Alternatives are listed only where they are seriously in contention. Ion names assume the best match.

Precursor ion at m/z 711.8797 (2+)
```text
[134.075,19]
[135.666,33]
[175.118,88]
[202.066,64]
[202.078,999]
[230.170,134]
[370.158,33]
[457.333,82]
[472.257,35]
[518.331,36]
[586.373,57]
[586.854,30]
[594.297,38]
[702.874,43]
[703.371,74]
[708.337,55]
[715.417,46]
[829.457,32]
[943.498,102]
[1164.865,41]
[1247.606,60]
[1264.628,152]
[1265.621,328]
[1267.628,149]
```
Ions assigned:
ion	m/z
cleaved tag	230.170
b6	943.498
y1	175.118
b2	457.333
precursor-NH3^2	703.371
b3	586.373
y6	708.337
b4	715.417
precursor-H2O^2	702.874
y5	594.297
b6^2	472.257
b5	829.457
Assignment: K[+229.1629]VEENNFGTR 85% / [+229.1629]-KVEENNFGTR 10%
Positional isomers that this scan does not fully resolve.
Calculated monoisotopic mass: 1421.7466 Da; Precursor error: -1.2 ppm; Cleavages seen: 6 of 9; Residues the ladder does not order: K1-V2, F7-T9

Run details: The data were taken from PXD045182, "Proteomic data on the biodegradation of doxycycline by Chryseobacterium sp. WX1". Sample: Chryseobacterium sp. P567. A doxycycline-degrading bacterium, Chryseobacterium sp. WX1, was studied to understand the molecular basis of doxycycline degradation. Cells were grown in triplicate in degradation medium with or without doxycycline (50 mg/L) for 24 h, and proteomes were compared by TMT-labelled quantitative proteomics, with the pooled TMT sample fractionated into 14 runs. Sample conditions: strain: WX1; material: cells; time: 24 h; medium: doxycycline degradation medium. Proteins were digested with trypsin. The fragmentation method was HCD, and the measurements were made on Orbitrap Exploris 480.